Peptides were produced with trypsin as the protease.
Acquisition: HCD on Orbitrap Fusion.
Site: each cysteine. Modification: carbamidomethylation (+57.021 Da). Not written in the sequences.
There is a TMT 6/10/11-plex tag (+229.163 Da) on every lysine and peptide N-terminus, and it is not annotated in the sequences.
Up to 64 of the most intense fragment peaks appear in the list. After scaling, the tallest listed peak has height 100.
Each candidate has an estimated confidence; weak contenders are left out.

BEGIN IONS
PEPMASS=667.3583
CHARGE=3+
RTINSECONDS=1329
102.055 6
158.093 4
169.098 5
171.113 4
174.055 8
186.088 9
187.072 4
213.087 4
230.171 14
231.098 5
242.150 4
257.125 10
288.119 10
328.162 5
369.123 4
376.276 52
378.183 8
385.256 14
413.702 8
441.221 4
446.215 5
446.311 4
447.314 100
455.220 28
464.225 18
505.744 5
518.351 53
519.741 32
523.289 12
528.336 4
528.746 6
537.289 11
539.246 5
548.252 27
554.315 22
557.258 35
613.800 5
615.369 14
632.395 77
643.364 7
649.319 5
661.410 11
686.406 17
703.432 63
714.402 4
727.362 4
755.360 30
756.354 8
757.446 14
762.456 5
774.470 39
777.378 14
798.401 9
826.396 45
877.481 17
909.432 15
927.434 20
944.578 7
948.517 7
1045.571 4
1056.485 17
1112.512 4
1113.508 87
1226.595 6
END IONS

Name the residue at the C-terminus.
Lysine, symbol K.

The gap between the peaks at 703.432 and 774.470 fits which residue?
The separation is 71.038, consistent with alanine (A) at residue mass 71.037.

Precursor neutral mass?
M = (m/z − 1.00728) × 3 = 1999.053 Da.

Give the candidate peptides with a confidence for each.
GSYW(diox)ATEGLAANAAK
Certainty: fairly confident
Next best: none close

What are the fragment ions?
E immonium = 102.055, internal AN-28 = 158.093, internal GL = 171.113, internal AN = 186.088, internal EG = 187.072, internal TE-18 = 213.087, intact tag = 230.171, internal TE = 231.098, internal GLA = 242.150, internal AAN = 257.125, internal TEG = 288.119, internal AANA = 328.162, y1 = 376.276, y2 = 447.314, y3 = 518.351, b3 = 537.289, y4-17 = 615.369, y4 = 632.395, y5-17 = 686.406, y5 = 703.432, a4 = 727.362, b4 = 755.360, y6-17 = 757.446, y6 = 774.470, a5 = 798.401, b5 = 826.396, b6-18 = 909.432, y8 = 944.578, b7 = 1056.485, b8 = 1113.508, b9 = 1226.595

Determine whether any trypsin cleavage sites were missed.
It has none.